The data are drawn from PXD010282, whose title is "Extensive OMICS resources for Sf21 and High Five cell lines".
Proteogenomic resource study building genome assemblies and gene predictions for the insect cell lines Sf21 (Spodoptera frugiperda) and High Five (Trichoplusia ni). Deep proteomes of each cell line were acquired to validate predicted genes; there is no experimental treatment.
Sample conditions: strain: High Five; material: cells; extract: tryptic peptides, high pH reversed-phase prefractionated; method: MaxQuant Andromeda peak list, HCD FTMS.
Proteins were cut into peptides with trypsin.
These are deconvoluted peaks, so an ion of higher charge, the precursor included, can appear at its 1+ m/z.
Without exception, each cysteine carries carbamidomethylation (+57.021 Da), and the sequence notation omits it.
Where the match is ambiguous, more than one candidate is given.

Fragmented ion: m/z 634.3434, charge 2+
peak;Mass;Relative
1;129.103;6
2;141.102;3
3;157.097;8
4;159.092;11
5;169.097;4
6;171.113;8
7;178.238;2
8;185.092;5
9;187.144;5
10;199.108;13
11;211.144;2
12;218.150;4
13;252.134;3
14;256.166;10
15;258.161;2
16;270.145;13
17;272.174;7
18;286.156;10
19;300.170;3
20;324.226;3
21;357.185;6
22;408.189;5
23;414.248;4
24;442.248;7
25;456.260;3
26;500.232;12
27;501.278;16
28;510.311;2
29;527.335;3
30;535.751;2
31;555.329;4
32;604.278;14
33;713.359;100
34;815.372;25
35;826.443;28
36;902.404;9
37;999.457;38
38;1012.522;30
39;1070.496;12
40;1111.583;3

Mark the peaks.
mz,ion
272.174,y2 +PR
414.248,y4 +AA
501.278,y5 +S
713.359,y7 +PD
357.185,y7^2
826.443,y8 +L
1012.522,y9 +W
1111.583,y10 +V
157.097,b2 +GV
256.166,b3 +V
442.248,b4 +W
555.329,b5 +L
129.103,a2
527.335,a5
141.102,AP-CO internal
169.097,AP internal
211.144,LP internal
258.161,VW-CO internal
286.156,VW internal
300.170,WL internal
159.092,immonium W

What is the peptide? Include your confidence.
{"GVVWLPDSAAPR": "confident"}

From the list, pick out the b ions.
b2, b3, b4 and b5.

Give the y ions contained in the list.
y2, y4, y5, y7, y8, y9 and y10.

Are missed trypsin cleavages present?
No missed cleavages.

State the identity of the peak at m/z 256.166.
The signal at m/z 256.166 is annotated b3: the first 3 residues (GVV), charge 1+.